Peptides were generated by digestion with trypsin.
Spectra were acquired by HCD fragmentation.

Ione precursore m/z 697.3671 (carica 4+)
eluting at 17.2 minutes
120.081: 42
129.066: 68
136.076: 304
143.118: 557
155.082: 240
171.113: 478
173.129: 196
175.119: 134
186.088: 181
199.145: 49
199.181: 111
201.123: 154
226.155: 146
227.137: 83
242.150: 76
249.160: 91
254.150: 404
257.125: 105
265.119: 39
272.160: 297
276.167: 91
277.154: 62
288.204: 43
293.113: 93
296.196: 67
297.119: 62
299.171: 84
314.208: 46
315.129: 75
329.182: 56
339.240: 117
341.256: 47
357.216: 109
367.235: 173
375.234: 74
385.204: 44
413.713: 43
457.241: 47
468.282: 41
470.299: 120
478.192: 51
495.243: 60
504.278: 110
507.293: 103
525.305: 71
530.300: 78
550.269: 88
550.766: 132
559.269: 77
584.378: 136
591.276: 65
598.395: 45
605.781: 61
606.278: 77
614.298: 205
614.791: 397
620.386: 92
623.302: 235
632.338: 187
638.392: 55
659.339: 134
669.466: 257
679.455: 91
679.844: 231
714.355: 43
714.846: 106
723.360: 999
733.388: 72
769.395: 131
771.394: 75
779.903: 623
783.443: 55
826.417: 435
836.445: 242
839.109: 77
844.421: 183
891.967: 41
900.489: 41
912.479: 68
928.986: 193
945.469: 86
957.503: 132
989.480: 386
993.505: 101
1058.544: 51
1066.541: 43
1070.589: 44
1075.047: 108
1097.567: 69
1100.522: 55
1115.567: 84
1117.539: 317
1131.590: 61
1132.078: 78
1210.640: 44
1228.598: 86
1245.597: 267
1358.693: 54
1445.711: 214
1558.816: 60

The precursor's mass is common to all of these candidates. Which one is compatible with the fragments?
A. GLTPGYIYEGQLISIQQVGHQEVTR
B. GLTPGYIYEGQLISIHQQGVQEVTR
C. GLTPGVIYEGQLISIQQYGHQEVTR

C, GLTPGVIYEGQLISIQQYGHQEVTR. The counts of b and y ions that match are 13 for A, 9 for B and 31 for C.

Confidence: very strong
What each peak is: 136.076 = imm Y, 143.118 = a2, 155.082 = internal PG, 171.113 = b2, 173.129 = internal IS-CO, 175.119 = y1, 186.088 = internal GQ, 201.123 = internal IS, 242.150 = internal QL, 249.160 = internal IY-CO, 254.150 = b3-H2O, 257.125 = internal QQ, 265.119 = internal YE-CO, 272.160 = b3, 276.167 = y2, 277.154 = internal IY, 293.113 = internal YE, 296.196 = internal LIS-H2O, 297.119 = internal EGQ-H2O, 299.171 = internal GQL, 314.208 = internal LIS, 315.129 = internal EGQ, 329.182 = internal SIQ, 367.235 = internal PGVI, 375.234 = y3, 385.204 = y6^2, 413.713 = y7^2, 457.241 = internal SIQQ, 478.192 = internal YEGQ, 495.243 = y8^2, 504.278 = y4, 507.293 = b6-H2O, 525.305 = b6, 530.300 = internal PGVIY, 550.269 = y9-H2O^2, 559.269 = y9^2, 614.298 = y10-H2O^2, 614.791 = y10-NH3^2, 623.302 = y10^2, 632.338 = y5, 638.392 = b7, 659.339 = internal PGVIYE, 679.844 = y11^2, 714.355 = y12-H2O^2, 714.846 = y12-NH3^2, 723.360 = y12^2, 769.395 = y6, 771.394 = y13-NH3^2, 779.903 = y13^2, 783.443 = b8-H2O, 826.417 = y7, 836.445 = y14^2, 839.109 = y22^3, 891.967 = y15-NH3^2, 912.479 = b9-H2O, 928.986 = y16^2, 989.480 = y8, 993.505 = y17^2, 1075.047 = y18^2, 1097.567 = b11-H2O, 1100.522 = y9-NH3, 1115.567 = b11, 1117.539 = y9, 1131.590 = y19^2, 1210.640 = b12-H2O, 1245.597 = y10, 1358.693 = y11, 1445.711 = y12